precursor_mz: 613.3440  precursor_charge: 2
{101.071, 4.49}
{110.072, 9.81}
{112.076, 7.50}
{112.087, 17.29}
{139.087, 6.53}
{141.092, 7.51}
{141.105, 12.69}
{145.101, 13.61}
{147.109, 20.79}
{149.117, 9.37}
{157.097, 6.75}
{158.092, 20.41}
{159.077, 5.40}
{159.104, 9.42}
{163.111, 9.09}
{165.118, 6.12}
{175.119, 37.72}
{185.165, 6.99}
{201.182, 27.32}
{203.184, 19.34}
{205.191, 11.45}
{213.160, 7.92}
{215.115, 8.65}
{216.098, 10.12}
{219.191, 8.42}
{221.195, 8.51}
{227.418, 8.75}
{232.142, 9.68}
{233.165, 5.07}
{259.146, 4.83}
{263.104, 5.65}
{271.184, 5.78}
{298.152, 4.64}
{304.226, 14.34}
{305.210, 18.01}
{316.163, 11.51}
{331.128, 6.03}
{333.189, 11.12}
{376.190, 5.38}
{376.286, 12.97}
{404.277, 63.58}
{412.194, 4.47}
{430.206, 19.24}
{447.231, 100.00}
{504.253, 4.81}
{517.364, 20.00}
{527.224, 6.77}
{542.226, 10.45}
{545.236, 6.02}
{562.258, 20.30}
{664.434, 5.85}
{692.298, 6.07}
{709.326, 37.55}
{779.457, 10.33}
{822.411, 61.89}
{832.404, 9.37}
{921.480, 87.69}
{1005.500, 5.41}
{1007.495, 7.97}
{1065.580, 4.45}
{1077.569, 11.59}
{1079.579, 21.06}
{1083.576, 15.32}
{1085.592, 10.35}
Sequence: [iTRAQ8plex]-VLFDNTGR (confidence 99%)
Calculated monoisotopic mass: 1224.6769 Da
Share of listed intensity explained: 51%
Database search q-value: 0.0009
Peak identities:
{101.071, 4.49} "none"
{110.072, 9.81} "none"
{112.076, 7.50} "none"
{112.087, 17.29} "imm. R-17"
{139.087, 6.53} "none"
{141.092, 7.51} "none"
{141.105, 12.69} "none"
{145.101, 13.61} "none"
{147.109, 20.79} "none"
{149.117, 9.37} "none"
{157.097, 6.75} "none"
{158.092, 20.41} "y1-17"
{159.077, 5.40} "internal TG"
{159.104, 9.42} "none"
{163.111, 9.09} "none"
{165.118, 6.12} "none"
{175.119, 37.72} "y1"
{185.165, 6.99} "none"
{201.182, 27.32} "none"
{203.184, 19.34} "none"
{205.191, 11.45} "none"
{213.160, 7.92} "none"
{215.115, 8.65} "y2-17"
{216.098, 10.12} "internal NT"
{219.191, 8.42} "none"
{221.195, 8.51} "none"
{227.418, 8.75} "none"
{232.142, 9.68} "y2"
{233.165, 5.07} "none"
{259.146, 4.83} "none"
{263.104, 5.65} "internal FD"
{271.184, 5.78} "none"
{298.152, 4.64} "none"
{304.226, 14.34} "none"
{305.210, 18.01} "none"
{316.163, 11.51} "y3-17"
{331.128, 6.03} "internal DNT"
{333.189, 11.12} "y3"
{376.190, 5.38} "none"
{376.286, 12.97} "a1"
{404.277, 63.58} "b1"
{412.194, 4.47} "none"
{430.206, 19.24} "y4-17"
{447.231, 100.00} "y4"
{504.253, 4.81} "none"
{517.364, 20.00} "b2"
{527.224, 6.77} "none"
{542.226, 10.45} "none"
{545.236, 6.02} "y5-17"
{562.258, 20.30} "y5"
{664.434, 5.85} "b3"
{692.298, 6.07} "y6-17"
{709.326, 37.55} "y6"
{779.457, 10.33} "b4"
{822.411, 61.89} "y7"
{832.404, 9.37} "none"
{921.480, 87.69} "none"
{1005.500, 5.41} "none"
{1007.495, 7.97} "none"
{1065.580, 4.45} "none"
{1077.569, 11.59} "none"
{1079.579, 21.06} "none"
{1083.576, 15.32} "none"
{1085.592, 10.35} "none"

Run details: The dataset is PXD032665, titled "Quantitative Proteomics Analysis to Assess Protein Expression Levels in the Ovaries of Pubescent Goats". Sample organism: Capra hircus. Sample conditions: strain: Anhui white goat; material: ovary; itraq mix: prepubertal and pubertal ovaries. Proteins were subjected to digestion with trypsin. Run on Q Exactive HF.